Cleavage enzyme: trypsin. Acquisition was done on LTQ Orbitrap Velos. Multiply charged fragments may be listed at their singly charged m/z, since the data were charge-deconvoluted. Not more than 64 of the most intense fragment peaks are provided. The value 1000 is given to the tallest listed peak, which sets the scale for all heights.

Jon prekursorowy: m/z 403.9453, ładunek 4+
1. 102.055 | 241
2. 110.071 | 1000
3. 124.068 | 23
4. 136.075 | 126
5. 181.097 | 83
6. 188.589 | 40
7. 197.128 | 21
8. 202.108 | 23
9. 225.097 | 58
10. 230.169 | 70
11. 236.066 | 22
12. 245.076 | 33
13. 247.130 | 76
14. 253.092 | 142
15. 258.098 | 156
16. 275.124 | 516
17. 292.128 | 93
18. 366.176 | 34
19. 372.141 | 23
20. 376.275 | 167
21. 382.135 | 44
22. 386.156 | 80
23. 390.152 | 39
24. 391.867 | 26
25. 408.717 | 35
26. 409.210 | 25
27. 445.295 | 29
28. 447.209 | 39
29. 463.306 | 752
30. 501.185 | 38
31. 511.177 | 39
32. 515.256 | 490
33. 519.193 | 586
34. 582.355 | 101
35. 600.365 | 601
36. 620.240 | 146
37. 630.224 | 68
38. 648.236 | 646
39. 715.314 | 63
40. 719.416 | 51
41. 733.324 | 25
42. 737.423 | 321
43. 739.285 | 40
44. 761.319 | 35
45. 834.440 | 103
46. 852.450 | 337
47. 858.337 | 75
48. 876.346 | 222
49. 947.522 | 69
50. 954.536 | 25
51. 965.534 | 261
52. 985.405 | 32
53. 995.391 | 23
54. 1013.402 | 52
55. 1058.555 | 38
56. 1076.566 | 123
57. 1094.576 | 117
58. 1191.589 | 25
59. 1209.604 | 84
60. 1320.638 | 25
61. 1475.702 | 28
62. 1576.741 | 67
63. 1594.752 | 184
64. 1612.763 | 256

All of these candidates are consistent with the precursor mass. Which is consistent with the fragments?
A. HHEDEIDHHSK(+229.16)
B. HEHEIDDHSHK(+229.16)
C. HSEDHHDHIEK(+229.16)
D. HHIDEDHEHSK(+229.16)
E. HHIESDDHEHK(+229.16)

Chosen: A (HHEDEIDHHSK(+229.16)). How many b and y ions match? 15 for A, 9 for B, 4 for C, 6 for D and 4 for E.

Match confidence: secure
Peaks accounted for: Imm-E 102.055, Imm-H 110.071, HS internal 225.097, whole tag 230.169, ED internal 245.076, a2 247.130, DH internal 253.092, b2 275.124, IDH internal 366.176, y1 376.275, HED internal 382.135, b3-H2O 386.156, DHH internal 390.152, y2-H2O 445.295, y2 463.306, b4-H2O 501.185, HEDE internal 511.177, b4 519.193, y3-H2O 582.355, y3 600.365, a5 620.240, b5-H2O 630.224, b5 648.236, y4-H2O 719.416, a6 733.324, y4 737.423, b6 761.319, y5-H2O 834.440, y5 852.450, b7-H2O 858.337, b7 876.346, y6-H2O 947.522, y6 965.534, a8 985.405, b8-H2O 995.391, b8 1013.402, y7-H2O 1076.566, y7 1094.576, y8-H2O 1191.589, y8 1209.604, y9-H2O 1320.638, y10 1475.702, precursor 1612.763